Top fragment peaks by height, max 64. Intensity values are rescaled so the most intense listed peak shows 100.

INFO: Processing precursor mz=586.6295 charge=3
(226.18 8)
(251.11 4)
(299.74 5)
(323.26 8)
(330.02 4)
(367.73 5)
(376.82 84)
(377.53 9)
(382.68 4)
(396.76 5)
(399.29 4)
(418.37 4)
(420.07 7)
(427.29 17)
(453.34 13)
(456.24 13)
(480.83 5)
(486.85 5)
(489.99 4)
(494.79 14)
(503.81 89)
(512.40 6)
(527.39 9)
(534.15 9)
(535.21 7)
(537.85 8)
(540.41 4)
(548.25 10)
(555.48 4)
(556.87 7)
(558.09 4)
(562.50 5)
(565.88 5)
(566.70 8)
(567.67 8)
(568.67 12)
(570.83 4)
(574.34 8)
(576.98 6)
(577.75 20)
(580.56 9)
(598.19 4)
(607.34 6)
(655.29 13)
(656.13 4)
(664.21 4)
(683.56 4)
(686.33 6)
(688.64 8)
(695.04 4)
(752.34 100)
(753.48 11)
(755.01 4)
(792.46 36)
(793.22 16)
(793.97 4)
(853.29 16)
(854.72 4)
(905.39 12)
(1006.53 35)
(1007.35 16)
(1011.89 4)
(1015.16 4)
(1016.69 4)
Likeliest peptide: (tmtpro)-DQDELTPGAAGHSR [confident, 99%]
Mods: a TMTpro tag on the N-terminus
Formula: C66[13C]7H117N21[15N]2O27
Explained intensity: 62%
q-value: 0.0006
Protein match: Scaffold attachment factor B2 (Safb2, Q80YR5)
Location: 588-601
Protein's organism: Mus musculus
Measured neutral mass: 1756.867 Da
Annotation:
376.82,y8^2
399.29,y3
427.29,y9^2
453.34,b5^2
456.24,y4
503.81,b6^2
527.39,y5
548.25,b2 or y11^2
598.19,y6
655.29,y7
656.13,y7 iso1
752.34,y8
753.48,y8 iso1
792.46,b13^2
853.29,y9
905.39,b5
1006.53,b6
1007.35,b6 iso1

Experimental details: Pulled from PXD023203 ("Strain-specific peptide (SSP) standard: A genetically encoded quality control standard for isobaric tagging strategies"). The sample was prepared from Mus musculus. Protein digestion was performed with trypsin. Tandem mass spectra were obtained on Orbitrap Eclipse by means of CID fragmentation. Fragment tolerance: 0.5 m/z.